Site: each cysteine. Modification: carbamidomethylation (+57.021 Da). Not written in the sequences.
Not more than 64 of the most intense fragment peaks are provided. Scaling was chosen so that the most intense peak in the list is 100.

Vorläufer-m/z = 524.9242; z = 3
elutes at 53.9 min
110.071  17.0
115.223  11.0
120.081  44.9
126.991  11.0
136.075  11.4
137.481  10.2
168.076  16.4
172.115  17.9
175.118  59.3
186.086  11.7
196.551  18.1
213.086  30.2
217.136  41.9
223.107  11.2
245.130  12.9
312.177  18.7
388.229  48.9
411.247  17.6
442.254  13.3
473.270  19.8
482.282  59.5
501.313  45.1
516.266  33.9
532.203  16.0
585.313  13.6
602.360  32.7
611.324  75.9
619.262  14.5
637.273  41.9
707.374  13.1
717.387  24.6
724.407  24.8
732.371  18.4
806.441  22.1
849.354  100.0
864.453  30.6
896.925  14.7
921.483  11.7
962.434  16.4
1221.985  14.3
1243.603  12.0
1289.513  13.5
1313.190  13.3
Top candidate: DRFMSPDIEAVHR
Estimated confidence: very high
Formula: C67H105N21O21S; Monoisotopic mass: 1571.7515 Da; Mass error: -0.4 ppm; Share of listed intensity explained: 47%; Bond coverage: 7 of 12; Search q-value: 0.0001; Source protein: Histidine ammonia-lyase (HAL, A0A671U271); Precursor neutral mass: 1571.751 Da; Order not shown by the fragments: D1-S5, P6-D7
Fragment assignments: [(110.071, "imm(H)"), (120.081, "imm(F)"), (175.118, "y1"), (213.086, "int(PD)"), (312.177, "y2"), (411.247, "y3"), (482.282, "y4"), (611.324, "y5"), (619.262, "b5-H2O"), (637.273, "b5"), (724.407, "y6"), (849.354, "b7"), (962.434, "b8")]
Probably co-isolated: QGFDTLAAAR [z=2] - b2 186.086, y4 388.229, y5 501.313, y6 602.360, y7 717.387, y8 864.453

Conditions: The sample was taken from Sparus aurata. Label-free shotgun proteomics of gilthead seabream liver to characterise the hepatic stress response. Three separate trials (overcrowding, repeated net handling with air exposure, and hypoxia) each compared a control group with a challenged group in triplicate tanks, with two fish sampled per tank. Sample details: material: liver; trial: net handling; time: 45 days. Digestion: trypsin. For these measurements the instrument was Q Exactive.